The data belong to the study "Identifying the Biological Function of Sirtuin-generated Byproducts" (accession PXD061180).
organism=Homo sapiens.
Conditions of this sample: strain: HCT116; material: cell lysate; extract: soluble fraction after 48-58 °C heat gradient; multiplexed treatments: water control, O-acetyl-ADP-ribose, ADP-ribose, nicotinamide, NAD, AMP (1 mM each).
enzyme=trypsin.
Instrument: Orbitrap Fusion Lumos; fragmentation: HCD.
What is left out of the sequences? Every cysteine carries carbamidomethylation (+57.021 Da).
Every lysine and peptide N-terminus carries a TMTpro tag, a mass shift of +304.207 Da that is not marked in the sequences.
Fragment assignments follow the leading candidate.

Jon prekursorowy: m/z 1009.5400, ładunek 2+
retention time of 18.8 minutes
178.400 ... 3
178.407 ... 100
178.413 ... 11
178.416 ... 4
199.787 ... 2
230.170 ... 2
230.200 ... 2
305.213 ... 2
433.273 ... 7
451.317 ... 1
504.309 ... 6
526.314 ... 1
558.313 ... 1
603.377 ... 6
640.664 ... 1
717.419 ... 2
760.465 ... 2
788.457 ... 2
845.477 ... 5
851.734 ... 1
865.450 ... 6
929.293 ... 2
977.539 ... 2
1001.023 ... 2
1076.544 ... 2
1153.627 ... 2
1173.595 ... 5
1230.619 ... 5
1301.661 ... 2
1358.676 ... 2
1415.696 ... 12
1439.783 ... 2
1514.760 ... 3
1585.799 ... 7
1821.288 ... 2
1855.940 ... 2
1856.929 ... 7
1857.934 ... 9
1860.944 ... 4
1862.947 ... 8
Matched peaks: 865.450: y9, 1076.544: y11 +PN, 1173.595: y12 +P, 1230.619: y13 +G, 1301.661: y14 +A, 1358.676: y15 +G, 1415.696: y16 +G, 1514.760: y17 +V, 1585.799: y18 +A, 433.273: b1 +Q, 504.309: b2 +A, 603.377: b3 +V, 717.419: b5 +GG, 788.457: b6 +A, 845.477: b7 +G, 1153.627: b10 +PPN, 760.465: a6, 1001.023: precursor-NH3^2+, 305.213: intact tag
What it could be:
  QAVGGAGPPNPAIN[Ammonia-loss]GSAPR (likely)